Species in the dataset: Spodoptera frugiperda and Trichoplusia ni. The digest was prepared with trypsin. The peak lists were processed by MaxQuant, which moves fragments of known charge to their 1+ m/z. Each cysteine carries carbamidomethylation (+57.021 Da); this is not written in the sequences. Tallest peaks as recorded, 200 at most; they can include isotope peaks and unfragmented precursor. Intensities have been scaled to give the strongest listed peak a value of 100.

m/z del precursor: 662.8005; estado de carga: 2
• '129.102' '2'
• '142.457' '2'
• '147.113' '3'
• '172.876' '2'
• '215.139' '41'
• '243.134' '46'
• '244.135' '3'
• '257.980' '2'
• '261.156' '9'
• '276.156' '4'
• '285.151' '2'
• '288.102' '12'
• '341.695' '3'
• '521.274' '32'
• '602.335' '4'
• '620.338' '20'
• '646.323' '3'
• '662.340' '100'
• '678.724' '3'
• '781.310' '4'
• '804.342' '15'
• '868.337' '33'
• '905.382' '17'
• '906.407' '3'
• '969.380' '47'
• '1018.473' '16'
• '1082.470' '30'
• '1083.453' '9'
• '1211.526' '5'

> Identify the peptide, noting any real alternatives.
LELTSQM[Oxidation]DDEK
Match probability: 99%

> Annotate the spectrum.
969.380 (y8); 243.134 (b2); 215.139 (a2); 868.337 (y7); 1082.470 (y9); 905.382 (y8-CH4SO); 1018.473 (y9-CH4SO); 804.342 (y7-CH4SO); 1211.526 (y10); 781.310 (y6); 276.156 (y2); 244.135 (b2+i); 147.113 (y1); 129.102 (y1-H2O)

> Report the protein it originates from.
Nuclear pore membrane glycoprotein 210 (LOC113491631, A0A7E5V897, Trichoplusia ni), residues 675 to 685.

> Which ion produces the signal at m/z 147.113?
Ion y1 is the peak at m/z 147.113: the last residue (K), charge 1+.